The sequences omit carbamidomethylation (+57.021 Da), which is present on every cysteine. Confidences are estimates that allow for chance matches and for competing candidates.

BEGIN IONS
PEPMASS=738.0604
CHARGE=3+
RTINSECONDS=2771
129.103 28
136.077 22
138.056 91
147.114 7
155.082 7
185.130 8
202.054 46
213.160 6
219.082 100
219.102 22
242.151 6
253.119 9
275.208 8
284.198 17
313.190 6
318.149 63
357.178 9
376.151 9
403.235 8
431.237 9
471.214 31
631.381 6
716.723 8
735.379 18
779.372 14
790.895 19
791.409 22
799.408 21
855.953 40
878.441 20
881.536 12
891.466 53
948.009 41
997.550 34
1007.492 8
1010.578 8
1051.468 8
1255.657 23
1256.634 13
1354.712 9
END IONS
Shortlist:
  AM[Oxidation]VLALQDVNMEHLENLKK - 0.99
Modified residues: oxidation on M2
Molecular formula: C95H162N26O30S2
Error: +9.1 ppm
Intensity explained: 66%
Bonds covered: 13 of 18
Species: Homo sapiens
What each peak is: 129.103 -> y1-H2O | 147.114 -> y1 | 155.082 -> b2-CH4SO | 185.130 -> internal LA | 213.160 -> internal VL | 219.082 -> b2 | 242.151 -> internal LQ | 275.208 -> y2 | 284.198 -> internal VLA | 313.190 -> internal ALQ | 318.149 -> b3 | 357.178 -> internal LQD | 431.237 -> b4 | 631.381 -> y5 | 716.723 -> parent-CH4SO 3+ | 735.379 -> y12 2+ | 790.895 -> y13-NH3 2+ | 791.409 -> b14 2+ | 799.408 -> y13 2+ | 855.953 -> y14 2+ | 881.536 -> y7 | 891.466 -> y15 2+ | 948.009 -> y16 2+ | 997.550 -> y17 2+ | 1010.578 -> y8 | 1255.657 -> y10 | 1354.712 -> y11

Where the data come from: Biological source: Homo sapiens. Digestion: trypsin. Acquired with HCD fragmentation.